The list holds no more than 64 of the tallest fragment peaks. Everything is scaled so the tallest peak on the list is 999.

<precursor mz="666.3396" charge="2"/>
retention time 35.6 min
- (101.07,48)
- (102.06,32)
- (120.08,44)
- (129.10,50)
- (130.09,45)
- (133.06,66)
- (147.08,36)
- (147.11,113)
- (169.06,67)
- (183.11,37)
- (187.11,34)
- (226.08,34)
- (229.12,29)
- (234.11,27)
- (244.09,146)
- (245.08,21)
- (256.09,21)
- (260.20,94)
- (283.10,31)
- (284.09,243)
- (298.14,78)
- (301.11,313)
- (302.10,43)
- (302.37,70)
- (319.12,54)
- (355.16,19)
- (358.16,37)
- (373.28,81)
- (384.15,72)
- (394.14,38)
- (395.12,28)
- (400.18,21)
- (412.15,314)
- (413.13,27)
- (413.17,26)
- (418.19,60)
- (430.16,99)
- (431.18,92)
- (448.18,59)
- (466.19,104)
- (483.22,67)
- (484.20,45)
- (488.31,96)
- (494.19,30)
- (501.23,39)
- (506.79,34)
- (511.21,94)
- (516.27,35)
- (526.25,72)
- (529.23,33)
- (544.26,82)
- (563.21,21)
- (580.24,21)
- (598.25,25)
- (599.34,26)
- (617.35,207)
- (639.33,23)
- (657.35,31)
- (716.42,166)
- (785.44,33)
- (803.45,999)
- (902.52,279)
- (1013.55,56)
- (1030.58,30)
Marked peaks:
mz,ion
147.11,y(1) +K
260.20,y(2) +L
373.28,y(3) +L
488.31,y(4) +D
617.35,y(5) +E
716.42,y(6) +V
803.45,y(7) +S
902.52,y(8) +V
1030.58,y(9) +Q
302.10,b(3) +EGD
430.16,b(4) +Q
529.23,b(5) +V
129.10,y(1)-H2O
130.09,y(1)-NH3
599.34,y(5)-H2O
785.44,y(7)-H2O
1013.55,y(9)-NH3
506.79,y(9)-H2O²⁺
169.06,b(2)-H2O
284.09,b(3)-H2O
412.15,b(4)-H2O
413.13,b(4)-NH3
511.21,b(5)-H2O
598.25,b(6)-H2O
102.06,a(1)
501.23,a(5)
187.11,int(VS)
229.12,int(VE)
244.09,int(DQ)
245.08,int(ED)
301.11,int(GDQ)
358.16,int(EDL)
400.18,int(GDQV)
431.18,int(SVED)
101.07,Q immonium
Call: EGDQVSVEDLLK - 99%
Modified residues: none | Theoretical neutral mass: 1330.6616 Da | Precursor error: +2.3 ppm | Matched intensity: 75%

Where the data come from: The sample is from Legionella pneumophila. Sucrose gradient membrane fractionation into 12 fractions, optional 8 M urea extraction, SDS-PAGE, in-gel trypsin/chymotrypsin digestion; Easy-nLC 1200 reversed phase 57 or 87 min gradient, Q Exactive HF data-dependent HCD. Digestion protease: trypsin. Method used for fragmentation: HCD.